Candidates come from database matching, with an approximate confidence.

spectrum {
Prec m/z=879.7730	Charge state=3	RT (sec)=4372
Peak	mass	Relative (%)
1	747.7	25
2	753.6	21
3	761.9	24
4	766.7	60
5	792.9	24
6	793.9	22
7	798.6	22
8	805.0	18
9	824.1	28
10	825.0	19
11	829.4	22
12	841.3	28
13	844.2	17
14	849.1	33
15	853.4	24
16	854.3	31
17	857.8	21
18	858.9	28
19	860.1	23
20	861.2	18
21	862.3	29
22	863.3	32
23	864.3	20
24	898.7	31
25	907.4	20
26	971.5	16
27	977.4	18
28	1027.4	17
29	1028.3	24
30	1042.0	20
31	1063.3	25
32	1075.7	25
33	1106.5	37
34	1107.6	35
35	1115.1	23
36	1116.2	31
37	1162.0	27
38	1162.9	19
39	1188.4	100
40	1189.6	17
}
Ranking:
- DM[+15.9949]YSALNAVAGHYISFGPTTPIPAK | 0.90
Modified residues: oxidation on M2
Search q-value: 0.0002
Measured neutral mass: 2636.297 Da
Fragment ions:
- 761.9: b14^2+
- 805.0: b15^2+
- 824.1: y8
- 825.0: y8 isotope
- 907.4: b17^2+
- 1027.4: y20^2+
- 1028.3: y10
- 1106.5: y22^2+
- 1162.0: b22^2+
- 1188.4: y23^2+

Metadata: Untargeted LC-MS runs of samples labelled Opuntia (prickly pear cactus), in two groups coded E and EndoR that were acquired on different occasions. Protease: trypsin. The experiment used CID for fragmentation. Fragment tolerance: 0.5 m/z.